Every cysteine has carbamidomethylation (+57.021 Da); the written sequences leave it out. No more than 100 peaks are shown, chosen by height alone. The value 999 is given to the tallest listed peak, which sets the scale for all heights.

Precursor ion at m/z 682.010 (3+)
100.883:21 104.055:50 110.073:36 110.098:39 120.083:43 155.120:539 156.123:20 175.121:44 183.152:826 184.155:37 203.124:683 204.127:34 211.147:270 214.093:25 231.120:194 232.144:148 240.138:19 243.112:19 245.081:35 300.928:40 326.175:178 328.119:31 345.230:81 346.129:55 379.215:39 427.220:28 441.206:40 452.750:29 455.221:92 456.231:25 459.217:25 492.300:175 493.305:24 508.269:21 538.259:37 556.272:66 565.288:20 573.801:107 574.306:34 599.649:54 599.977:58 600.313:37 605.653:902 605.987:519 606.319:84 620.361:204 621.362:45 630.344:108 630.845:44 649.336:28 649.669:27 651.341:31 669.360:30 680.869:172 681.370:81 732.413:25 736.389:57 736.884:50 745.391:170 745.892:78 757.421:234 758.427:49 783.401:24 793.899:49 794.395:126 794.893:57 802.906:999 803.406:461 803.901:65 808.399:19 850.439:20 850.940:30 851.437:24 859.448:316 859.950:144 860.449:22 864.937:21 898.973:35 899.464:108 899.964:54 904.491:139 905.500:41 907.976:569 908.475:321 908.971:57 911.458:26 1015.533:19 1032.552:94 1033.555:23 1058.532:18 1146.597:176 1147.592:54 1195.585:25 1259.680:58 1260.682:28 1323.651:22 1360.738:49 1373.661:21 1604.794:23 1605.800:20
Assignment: unknown

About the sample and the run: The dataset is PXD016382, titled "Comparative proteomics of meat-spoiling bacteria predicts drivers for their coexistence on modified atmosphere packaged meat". Sample conditions: material: bacterial cells; medium: meat simulation medium; time: exponential growth phase. Enzyme: trypsin. The mass spectrometer used was Q Exactive HF-X, with HCD as the fragmentation method.